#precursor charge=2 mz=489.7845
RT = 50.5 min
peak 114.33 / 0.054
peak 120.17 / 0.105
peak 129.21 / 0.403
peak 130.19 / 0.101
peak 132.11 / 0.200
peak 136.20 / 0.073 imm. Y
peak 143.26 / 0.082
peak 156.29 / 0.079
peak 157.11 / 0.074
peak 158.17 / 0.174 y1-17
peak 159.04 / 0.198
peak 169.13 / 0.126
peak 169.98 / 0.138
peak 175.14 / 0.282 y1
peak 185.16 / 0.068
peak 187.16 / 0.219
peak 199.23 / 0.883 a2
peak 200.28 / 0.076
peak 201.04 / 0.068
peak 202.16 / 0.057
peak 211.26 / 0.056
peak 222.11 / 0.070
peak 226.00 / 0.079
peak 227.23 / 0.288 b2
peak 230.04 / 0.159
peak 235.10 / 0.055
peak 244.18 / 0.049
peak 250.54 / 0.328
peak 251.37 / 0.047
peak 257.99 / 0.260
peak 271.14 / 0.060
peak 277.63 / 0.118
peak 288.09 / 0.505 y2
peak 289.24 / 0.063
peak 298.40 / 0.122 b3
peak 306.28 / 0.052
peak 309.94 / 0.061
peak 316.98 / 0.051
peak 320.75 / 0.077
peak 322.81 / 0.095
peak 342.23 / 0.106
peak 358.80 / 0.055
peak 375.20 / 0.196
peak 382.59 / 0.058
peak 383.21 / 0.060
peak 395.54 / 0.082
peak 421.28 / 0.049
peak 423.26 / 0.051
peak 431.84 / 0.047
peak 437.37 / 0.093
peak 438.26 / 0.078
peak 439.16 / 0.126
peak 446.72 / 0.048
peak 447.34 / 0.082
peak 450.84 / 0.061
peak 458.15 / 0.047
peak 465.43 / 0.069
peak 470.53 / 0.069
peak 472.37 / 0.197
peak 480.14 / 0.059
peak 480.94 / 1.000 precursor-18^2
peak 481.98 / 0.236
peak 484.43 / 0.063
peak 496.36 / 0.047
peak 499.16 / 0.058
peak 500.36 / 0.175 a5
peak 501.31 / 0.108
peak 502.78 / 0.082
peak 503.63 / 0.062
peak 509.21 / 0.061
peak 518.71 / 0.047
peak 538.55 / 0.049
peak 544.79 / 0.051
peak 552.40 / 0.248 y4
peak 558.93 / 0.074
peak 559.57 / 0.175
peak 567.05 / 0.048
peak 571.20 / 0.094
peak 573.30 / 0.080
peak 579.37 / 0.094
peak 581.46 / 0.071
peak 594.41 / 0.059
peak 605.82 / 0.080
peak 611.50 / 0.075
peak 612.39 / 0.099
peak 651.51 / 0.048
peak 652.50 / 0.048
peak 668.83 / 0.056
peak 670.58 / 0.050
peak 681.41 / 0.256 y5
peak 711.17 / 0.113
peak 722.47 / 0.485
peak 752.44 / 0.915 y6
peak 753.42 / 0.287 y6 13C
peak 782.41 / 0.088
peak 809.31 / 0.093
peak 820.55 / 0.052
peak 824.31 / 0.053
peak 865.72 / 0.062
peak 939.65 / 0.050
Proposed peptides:
  LLAETYLR - almost certain
Elemental formula: C45H75N11O13 | Calculated mass: 977.5546 Da | Bonds covered: 5 of 7 | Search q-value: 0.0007 | Protein: Dihydroorotate dehydrogenase (quinone) (pyrD, B7KZJ5) | Location: 273-280 | Protein's organism: Methylorubrum extorquens | Precursor neutral mass: 977.554 Da | Order taken from the database: T5-Y6

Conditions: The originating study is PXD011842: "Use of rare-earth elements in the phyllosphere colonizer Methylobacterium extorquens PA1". Sample origin: Methylorubrum extorquens PA1. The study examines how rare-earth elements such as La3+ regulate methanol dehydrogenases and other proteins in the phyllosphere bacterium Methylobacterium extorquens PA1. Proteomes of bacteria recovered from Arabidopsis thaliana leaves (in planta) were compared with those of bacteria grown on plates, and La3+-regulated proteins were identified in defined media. The sample: strain: PA1; material: bacterial cells; setting: in planta (Arabidopsis thaliana phyllosphere). Enzyme: trypsin. Acquired on Orbitrap Fusion with HCD. Fragments were measured at unit resolution, so match them within 0.5 m/z.